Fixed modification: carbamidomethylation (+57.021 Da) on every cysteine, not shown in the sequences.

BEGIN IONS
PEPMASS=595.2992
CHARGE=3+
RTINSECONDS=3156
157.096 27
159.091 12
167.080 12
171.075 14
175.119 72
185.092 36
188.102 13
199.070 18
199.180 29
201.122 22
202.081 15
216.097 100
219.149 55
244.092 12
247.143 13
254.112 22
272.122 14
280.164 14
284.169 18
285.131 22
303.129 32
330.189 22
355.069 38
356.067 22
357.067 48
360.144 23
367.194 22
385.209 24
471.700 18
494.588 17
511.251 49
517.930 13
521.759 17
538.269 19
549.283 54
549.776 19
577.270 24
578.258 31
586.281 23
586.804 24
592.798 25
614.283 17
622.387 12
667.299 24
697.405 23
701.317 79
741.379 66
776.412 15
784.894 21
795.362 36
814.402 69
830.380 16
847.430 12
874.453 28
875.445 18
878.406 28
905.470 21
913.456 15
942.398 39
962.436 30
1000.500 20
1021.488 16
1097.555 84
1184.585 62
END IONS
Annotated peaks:
y2	284.169
y5	614.283
y6	701.317
y7	814.402
y8	913.456
y9	1000.500
y10	1097.555
y10^2+	549.283
y11	1184.585
y11^2+	592.798
y14^2+	741.379
y14^3+	494.588
y15^2+	784.894
b2	216.097
b3	303.129
b2-17	199.070
a2	188.102
int SPS-18	254.112
int SPS	272.122
int SPSI	385.209
Candidate: TNSPSISPSVLSNSEHK (confidence 99%)
Modifications: none
Monoisotopic mass: 1782.8748 Da
Error: +0.5 ppm
Matched intensity: 41%
Bond coverage: 10 of 16
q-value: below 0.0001
Neutral mass: 1782.876 Da
Residues whose order the peaks leave open: T1-N2, P4-I6, N13-E15, H16-K17

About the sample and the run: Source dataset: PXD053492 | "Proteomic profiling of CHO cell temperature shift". The sample originates from Cricetulus griseus. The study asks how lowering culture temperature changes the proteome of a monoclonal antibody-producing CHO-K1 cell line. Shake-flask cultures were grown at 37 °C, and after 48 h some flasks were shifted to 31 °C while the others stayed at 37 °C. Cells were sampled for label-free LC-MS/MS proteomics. Sample conditions: strain: CHO-K1 (monoclonal antibody producing); material: cells; medium: SFM-II; treatment: temperature shift to 31 °C. Digestion of the proteins employed trypsin. MS2 spectra: HCD, acquired on Orbitrap Eclipse.